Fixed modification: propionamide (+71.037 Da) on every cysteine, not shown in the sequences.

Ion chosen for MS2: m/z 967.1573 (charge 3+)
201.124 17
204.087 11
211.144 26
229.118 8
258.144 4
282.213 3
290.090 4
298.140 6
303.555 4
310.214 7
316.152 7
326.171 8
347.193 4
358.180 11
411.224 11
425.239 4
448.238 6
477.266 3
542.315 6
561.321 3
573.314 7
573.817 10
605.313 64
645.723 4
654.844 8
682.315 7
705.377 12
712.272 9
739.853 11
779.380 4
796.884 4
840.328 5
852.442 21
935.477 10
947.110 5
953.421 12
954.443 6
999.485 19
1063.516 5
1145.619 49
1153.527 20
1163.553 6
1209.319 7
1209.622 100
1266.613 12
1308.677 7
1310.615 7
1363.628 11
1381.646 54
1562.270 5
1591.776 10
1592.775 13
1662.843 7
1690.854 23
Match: DISILQCHGDLDPLVPLM(+15.99)FGSLTAEK
Confidence: high
Elemental formula: C128H207N31O41S2
Intensity explained: 84%
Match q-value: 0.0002
Protein's organism: Bos taurus
Precursor neutral mass: 2898.450 Da
Interpreted peaks: y3 = 347.193 | y4 = 448.238 | y5 = 561.321 | y7 = 705.377 | y8 = 852.442 | y9 = 999.485 | y11 = 1209.622 | y11^2+ = 605.313 | y12 = 1308.677 | y12^2+ = 654.844 | b2 = 229.118 | b3 = 316.152 | b5 = 542.315 | b10 = 1153.527 | b11 = 1266.613 | b12 = 1381.646 | b13^2+ = 739.853 | b14 = 1591.776 | b15 = 1690.854 | y2-18 = 258.144 | y9-64 = 935.477 | y11-64 = 1145.619 | y11-64^2+ = 573.314 | b3-18 = 298.140 | b4-18 = 411.224 | b12-18 = 1363.628 | b12-18^2+ = 682.315 | a2 = 201.124 | a15 = 1662.843 | internal PL = 211.144 | internal PLV = 310.214 | internal LDP = 326.171 | internal PLM(+15.99) = 358.180 | internal DPLV = 425.239 | b14 isotope = 1592.775

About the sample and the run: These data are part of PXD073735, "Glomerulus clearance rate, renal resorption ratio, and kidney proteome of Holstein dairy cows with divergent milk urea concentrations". The sample material stems from Bos taurus. Proteins were cut into peptides with trypsin. Mass spectrometer: Q Exactive HF.